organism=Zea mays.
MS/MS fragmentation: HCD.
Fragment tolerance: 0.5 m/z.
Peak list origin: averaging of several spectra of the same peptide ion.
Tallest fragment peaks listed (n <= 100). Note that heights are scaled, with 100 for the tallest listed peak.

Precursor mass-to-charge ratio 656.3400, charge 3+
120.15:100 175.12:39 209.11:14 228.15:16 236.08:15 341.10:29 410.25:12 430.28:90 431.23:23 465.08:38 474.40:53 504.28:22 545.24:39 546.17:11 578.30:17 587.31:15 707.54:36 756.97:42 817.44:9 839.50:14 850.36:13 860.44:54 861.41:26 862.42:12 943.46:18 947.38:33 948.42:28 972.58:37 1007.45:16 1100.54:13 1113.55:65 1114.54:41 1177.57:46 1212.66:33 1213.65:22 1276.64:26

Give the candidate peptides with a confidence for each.
LLDDPHVGLM[+15.9949]FPADAIAR
Probability correct: 99%

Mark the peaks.
120.15 [imm F], 175.12 [y1], 209.11 [b2-H2O], 228.15 [y2-H2O], 341.10 [y3-H2O], 430.28 [y4], 431.23 [y4 13C], 504.28 [y9(2+) or y14(3+)], 545.24 [y5], 546.17 [y5 13C], 707.54 [y13(2+)], 860.44 [y8], 1007.45 [y9], 1177.57 [y11], 1276.64 [y12]

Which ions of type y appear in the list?
y1, y4, y5, y8, y9, y11, y12 and y13.

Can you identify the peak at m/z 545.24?
The annotation at m/z 545.24 is y5, which stands for the last 5 residues (DAIAR), charge 1+.

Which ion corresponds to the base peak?
At m/z 120.15 the ion is imm F, which denotes the immonium ion of phenylalanine.